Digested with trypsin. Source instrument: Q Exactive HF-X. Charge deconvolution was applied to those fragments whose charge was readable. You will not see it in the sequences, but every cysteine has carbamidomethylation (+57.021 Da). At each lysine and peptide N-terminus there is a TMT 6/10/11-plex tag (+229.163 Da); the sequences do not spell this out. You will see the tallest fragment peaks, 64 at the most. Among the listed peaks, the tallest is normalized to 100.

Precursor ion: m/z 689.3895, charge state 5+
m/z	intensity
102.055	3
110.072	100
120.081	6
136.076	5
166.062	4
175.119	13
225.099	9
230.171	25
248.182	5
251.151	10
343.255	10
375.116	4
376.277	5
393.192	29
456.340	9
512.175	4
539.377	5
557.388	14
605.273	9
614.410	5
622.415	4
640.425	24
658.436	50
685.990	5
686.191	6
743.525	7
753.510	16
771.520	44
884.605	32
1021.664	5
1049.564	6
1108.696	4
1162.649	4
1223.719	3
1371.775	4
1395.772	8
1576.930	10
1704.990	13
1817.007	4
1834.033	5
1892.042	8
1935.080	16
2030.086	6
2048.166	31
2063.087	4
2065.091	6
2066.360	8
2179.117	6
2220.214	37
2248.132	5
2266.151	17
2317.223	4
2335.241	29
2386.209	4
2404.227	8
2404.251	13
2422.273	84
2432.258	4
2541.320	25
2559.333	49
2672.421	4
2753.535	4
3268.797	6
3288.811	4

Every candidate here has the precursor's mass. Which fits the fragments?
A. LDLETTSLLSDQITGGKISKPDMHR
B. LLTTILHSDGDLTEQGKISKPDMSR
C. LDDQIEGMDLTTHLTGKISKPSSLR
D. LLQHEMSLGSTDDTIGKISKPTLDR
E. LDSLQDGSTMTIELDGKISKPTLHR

B, namely LLTTILHSDGDLTEQGKISKPDMSR. b and y ions that find a matching peak: 4 for A, 26 for B, 4 for C, 4 for D and 3 for E.

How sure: confident, 99%
Fragment annotation:
ion	m/z
imm E	102.055
imm H	110.072
y1	175.119
internal HS	225.099
whole tag	230.171
internal LH	251.151
b1	343.255
internal SDGD	375.116
y3	393.192
b2	456.340
b3-H2O	539.377
b3	557.388
y5	605.273
b4-H2O	640.425
b4	658.436
parent-NH3 5+	685.990
parent-NH3 5+ M+1	686.191
a5	743.525
b5-H2O	753.510
b5	771.520
b6	884.605
b7	1021.664
y7	1049.564
b8	1108.696
y8	1162.649
b9	1223.719
b11	1395.772
y10	1576.930
y11	1704.990
y12-NH3	1817.007
y12	1834.033
y13	1935.080
y14	2048.166
y16	2220.214
y17-H2O	2317.223
y17	2335.241
y18-H2O	2404.251
y18	2422.273
y19-H2O	2541.320
y19	2559.333
y20	2672.421
b24	3268.797